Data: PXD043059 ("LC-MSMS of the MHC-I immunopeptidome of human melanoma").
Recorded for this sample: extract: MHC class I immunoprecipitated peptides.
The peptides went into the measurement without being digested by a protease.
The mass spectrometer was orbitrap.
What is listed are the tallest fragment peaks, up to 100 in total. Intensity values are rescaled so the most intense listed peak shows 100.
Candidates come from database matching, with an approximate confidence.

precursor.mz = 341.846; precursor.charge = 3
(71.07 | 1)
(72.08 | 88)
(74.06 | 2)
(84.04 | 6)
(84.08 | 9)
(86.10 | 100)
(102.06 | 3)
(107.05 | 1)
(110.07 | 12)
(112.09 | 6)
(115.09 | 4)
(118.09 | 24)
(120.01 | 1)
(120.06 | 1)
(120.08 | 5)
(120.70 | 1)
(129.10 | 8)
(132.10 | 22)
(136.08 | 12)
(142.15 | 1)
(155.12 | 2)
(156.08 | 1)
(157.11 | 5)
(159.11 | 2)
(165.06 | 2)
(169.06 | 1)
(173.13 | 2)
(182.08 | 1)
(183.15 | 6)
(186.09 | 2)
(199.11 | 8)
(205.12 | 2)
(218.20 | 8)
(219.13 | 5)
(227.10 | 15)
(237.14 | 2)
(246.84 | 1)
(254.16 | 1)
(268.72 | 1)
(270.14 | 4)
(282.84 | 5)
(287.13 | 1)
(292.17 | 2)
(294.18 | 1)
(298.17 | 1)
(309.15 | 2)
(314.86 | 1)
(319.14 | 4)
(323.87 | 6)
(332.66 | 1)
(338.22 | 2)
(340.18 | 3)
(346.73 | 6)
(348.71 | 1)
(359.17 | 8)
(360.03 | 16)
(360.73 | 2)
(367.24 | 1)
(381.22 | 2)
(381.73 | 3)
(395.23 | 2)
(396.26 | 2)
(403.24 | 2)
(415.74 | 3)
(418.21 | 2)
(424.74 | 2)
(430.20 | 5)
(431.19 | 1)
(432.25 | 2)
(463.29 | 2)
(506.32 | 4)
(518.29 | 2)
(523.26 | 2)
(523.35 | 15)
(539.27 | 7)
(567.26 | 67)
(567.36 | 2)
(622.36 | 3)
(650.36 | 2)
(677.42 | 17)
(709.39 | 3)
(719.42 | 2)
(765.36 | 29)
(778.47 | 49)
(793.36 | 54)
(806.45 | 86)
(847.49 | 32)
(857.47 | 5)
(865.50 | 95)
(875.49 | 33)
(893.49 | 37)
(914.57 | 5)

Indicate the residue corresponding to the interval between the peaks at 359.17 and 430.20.
The distance between the peaks is 71.03, which fits the residue mass of alanine (A), 71.04.

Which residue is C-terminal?
That is valine (V).

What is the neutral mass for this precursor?
Result 1022.516 Da; calc: (m/z − 1.00728) × 3.

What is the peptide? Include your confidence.
1) RSDAHPELV (99%)

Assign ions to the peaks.
ion	m/z
V immonium	72.08
E-H2O immonium	84.04
L/I immonium	86.10
E immonium	102.06
H immonium	110.07
R-NH3 immonium	112.09
y1	118.09
b6²⁺	332.66
PEL internal	340.18
b3	359.17
b4	430.20
a5	539.27
b5	567.26
a7	765.36
b7	793.36
Likely interfering peptide: RPLRPGESL/3 at m/z 342.20, with y1 132.10, y2 219.13, b2 254.16, b3 367.24, b4 523.35, b6 677.42, b8 893.49